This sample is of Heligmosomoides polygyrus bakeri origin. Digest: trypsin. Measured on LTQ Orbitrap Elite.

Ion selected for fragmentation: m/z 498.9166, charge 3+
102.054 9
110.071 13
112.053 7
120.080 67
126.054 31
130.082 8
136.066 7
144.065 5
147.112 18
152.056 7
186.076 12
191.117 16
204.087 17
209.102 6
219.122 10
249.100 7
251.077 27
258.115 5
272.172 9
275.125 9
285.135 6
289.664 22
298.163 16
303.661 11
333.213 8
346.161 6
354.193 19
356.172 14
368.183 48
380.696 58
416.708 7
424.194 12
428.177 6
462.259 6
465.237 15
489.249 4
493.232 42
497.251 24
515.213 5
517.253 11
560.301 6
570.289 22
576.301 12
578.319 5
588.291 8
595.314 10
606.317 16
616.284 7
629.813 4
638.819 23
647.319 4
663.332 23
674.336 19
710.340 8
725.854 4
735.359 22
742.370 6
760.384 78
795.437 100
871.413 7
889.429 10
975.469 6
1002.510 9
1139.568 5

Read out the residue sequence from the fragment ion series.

The precursor's neutral mass is 1493.728 Da, given m/z 498.9166 and charge 3+.

For the y series, read from the C-terminus and start from water plus a proton (19.018):
y1 147.112: +128.094 = K
y3 333.213: +186.101 = maybe S + V; order not shown
y4 462.259: +129.046 = E
y5 576.301: +114.042 = N
y6 663.332: +87.031 = S
y7 760.384: +97.052 = P
y8 889.429: +129.045 = E
y9 1002.510: +113.081 = L/I
y10 1139.568: +137.058 = H
Last y ion to MH+: 355.17 = unidentified residues

b ions in order from the N-terminus, measured from a proton (1.007):
b 356.172: +355.165 = unidentified residues
b 493.232: +137.060 = H
b 606.317: +113.085 = L/I
b 735.359: +129.042 = E

So far the sequence reads {355.165}HLEPSNE{186.101}K, with masses in place of the unread parts. Each L may be isoleucine.

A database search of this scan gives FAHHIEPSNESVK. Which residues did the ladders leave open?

- FAH: calculated 355.164, observed 355.165
- SV: calculated 186.100, observed 186.101
Peptide mass: 1493.726 Da (calculated).

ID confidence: high
Peak assignments:
102.05 → immonium E
110.07 → immonium H
120.08 → immonium F
147.11 → y1
191.12 → a2
209.10 → AH internal
275.13 → HH internal
303.66 → b5(2+)
333.21 → y3
346.16 → AHH internal
356.17 → b3
368.18 → b6(2+)
380.70 → y7(2+)
416.71 → b7(2+)
428.18 → EPSN internal
462.26 → y4
465.24 → a4
493.23 → b4
515.21 → PSNES internal
517.25 → HHIE internal
570.29 → y10(2+)
576.30 → y5
578.32 → a5
606.32 → b5
616.28 → b11-H2O(2+)
629.81 → y11-H2O(2+)
638.82 → y11(2+)
663.33 → y6
674.34 → y12(2+)
735.36 → b6
742.37 → y7-H2O
760.38 → y7
871.41 → y8-H2O
889.43 → y8
1002.51 → y9
1139.57 → y10